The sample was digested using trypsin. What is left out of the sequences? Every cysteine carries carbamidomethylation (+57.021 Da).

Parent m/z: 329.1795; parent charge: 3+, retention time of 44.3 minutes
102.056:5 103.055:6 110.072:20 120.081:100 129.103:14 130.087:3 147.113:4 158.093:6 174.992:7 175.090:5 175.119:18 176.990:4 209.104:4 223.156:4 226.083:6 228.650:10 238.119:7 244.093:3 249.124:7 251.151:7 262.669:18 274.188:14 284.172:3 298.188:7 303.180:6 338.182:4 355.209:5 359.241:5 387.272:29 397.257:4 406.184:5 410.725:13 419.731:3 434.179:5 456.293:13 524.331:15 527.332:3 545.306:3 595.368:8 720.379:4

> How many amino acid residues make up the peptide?
8 residues long.

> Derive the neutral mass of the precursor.
984.517 Da, calculated as (m/z − 1.00728) × 3.

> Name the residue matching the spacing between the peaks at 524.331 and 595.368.
The gap is 71.037, which matches alanine (A), residue mass 71.037.

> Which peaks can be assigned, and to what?
175.119 is y1+, 274.188 is y2+, 387.272 is y3+, 524.331 is y4+, 262.669 is y4++, 595.368 is y5+, 298.188 is y5++, 355.209 is y6++, 419.731 is y7++, 158.093 is y1-NH3+, 410.725 is y7-H2O++, 249.124 is a2+, 209.104 is int(AH), 223.156 is int(HI-CO), 226.083 is int(EN-H2O), 244.093 is int(EN), 251.151 is int(HI), 102.056 is imm. E, 110.072 is imm. H, 120.081 is imm. F

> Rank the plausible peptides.
1. FENAHIVR [secure]

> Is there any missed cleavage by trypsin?
Missed cleavages: none.

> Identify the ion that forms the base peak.
mz=120.081; ion=imm. F; description=the immonium ion of phenylalanine

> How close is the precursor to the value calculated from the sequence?
Calc. m/z 329.1786, error +2.6 ppm.

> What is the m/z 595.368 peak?
Assignment for m/z 595.368: y5+, i.e. the last 5 residues (AHIVR), charge 1+.